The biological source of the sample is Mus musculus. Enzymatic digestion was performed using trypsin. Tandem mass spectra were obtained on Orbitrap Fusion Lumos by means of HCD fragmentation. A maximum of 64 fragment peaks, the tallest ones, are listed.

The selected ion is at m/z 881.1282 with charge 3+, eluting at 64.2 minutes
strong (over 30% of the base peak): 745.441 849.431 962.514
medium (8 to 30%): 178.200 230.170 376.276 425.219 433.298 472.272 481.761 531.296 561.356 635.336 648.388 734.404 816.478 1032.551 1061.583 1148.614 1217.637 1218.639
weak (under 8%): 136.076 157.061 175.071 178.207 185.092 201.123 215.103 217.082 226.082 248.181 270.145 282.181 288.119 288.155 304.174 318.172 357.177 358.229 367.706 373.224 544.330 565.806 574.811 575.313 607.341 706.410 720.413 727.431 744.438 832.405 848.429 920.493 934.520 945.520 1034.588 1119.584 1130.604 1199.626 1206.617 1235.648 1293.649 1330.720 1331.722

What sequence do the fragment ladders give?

The precursor has m/z 881.1282 and charge 3+, which gives a neutral mass of 2640.363 Da.

y ions: C-terminus first, starting mass water plus a proton (19.018):
y1 376.276: +357.258 = K(+229.16)
y2 433.298: +57.022 = G
y3 561.356: +128.058 = Q
y4 648.388: +87.032 = S
y5 745.441: +97.053 = P
y6 816.478: +71.037 = A
y7 945.520: +129.042 = E
y8 1032.551: +87.031 = S
y9 1119.584: +87.033 = S
y10 1206.617: +87.033 = S
y11 1293.649: +87.032 = S
Intact peptide (MH+) less the final y ion: 1347.72 = residues left unassigned

The b ions, taken from the N-terminus, build up from a proton (1.007):
b1 358.229: +357.222 = Q with the terminal +229.16
b2 472.272: +114.043 = N
b3 635.336: +163.064 = Y
b4 734.404: +99.068 = V
b5 849.431: +115.027 = D
b6 962.514: +113.083 = L/I
b7 1061.583: +99.069 = V
b8 1148.614: +87.031 = S
b9 1235.648: +87.034 = S

b 1235.648 plus y 1293.649 differs from the neutral mass plus two protons by 113.08 = L/I

The matching peptide is [TMT6plex]-QNYVDLVSSLSSSSEAPSQGK[TMT6plex]; 2640.365 Da is its calculated mass. These steps cannot tell L from I.

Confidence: 99%
Ions assigned:
m/z 136.076: imm(Y)
m/z 157.061: int(SS-H2O)
m/z 175.071: int(SS)
m/z 185.092: int(PS)
m/z 201.123: int(SL)
m/z 215.103: int(VD)
m/z 217.082: int(SE)
m/z 230.170: cleaved tag
m/z 270.145: int(SSL-H2O)
m/z 288.119: int(SEA)
m/z 288.155: int(SSL)
m/z 358.229: b1
m/z 373.224: y5²⁺
m/z 376.276: y1
m/z 433.298: y2
m/z 472.272: b2
m/z 544.330: y3-NH3
m/z 561.356: y3
m/z 607.341: a3
m/z 635.336: b3
m/z 648.388: y4
m/z 706.410: a4
m/z 727.431: y5-H2O
m/z 734.404: b4
m/z 745.441: y5
m/z 816.478: y6
m/z 832.405: b5-NH3
m/z 849.431: b5
m/z 934.520: a6
m/z 945.520: y7
m/z 962.514: b6
m/z 1032.551: y8
m/z 1061.583: b7
m/z 1119.584: y9
m/z 1130.604: b8-H2O
m/z 1148.614: b8
m/z 1206.617: y10
m/z 1217.637: b9-H2O
m/z 1218.639: b9-H2O isotope
m/z 1235.648: b9
m/z 1293.649: y11
m/z 1330.720: b10-H2O
m/z 1331.722: b10-H2O isotope